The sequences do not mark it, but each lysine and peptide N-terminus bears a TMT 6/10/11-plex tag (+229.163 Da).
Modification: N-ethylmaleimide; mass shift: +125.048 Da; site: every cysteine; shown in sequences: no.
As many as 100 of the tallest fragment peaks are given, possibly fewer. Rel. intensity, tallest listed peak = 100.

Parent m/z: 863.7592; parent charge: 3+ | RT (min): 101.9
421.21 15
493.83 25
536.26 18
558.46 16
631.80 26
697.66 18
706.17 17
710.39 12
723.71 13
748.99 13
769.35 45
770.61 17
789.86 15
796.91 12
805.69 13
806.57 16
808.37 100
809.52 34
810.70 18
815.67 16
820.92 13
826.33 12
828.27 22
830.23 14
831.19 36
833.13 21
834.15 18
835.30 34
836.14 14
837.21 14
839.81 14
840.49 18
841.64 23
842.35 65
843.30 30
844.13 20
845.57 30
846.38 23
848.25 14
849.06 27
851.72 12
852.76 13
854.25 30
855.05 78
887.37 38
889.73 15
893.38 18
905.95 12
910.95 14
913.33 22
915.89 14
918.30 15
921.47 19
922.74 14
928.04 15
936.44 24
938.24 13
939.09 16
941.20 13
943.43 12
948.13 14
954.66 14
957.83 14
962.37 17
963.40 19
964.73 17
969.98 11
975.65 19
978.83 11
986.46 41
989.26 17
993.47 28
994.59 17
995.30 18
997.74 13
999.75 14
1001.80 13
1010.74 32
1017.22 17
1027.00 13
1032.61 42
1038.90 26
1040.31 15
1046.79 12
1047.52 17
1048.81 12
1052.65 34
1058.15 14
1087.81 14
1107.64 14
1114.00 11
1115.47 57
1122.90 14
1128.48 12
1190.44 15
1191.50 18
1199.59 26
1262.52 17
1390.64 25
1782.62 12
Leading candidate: DNTCVVEFQFMLPTSHPNR - 99%
Molecular formula: C111[13C]4H174N29[15N]O34S2; Calculated mass: 2588.2355 Da; Share of listed intensity explained: 22%; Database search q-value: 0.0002; Source protein: Acetyl-CoA carboxylase 1 (Acaca, Q5SWU9); Position in protein: 1172-1190; Protein's organism: Mus musculus; Precursor neutral mass: 2588.256 Da; Residues the ladder does not order: D1-V5, P13-R19
Peak annotations: b10^2+ 769.35 | y7 808.37 | y7 13C 809.52 | b11^2+ 835.30 | b5 887.37 | y8 921.47 | b6 986.46 | y9 1052.65 | b7 1115.47 | y10 1199.59 | b8 1262.52 | b9 1390.64

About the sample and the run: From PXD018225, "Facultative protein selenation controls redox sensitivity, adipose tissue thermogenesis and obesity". Species sampled: Mus musculus. The digesting enzyme was trypsin. Spectra were recorded on LTQ Orbitrap Velos using CID fragmentation. Low-resolution MS/MS; allow 0.5 m/z on fragment masses.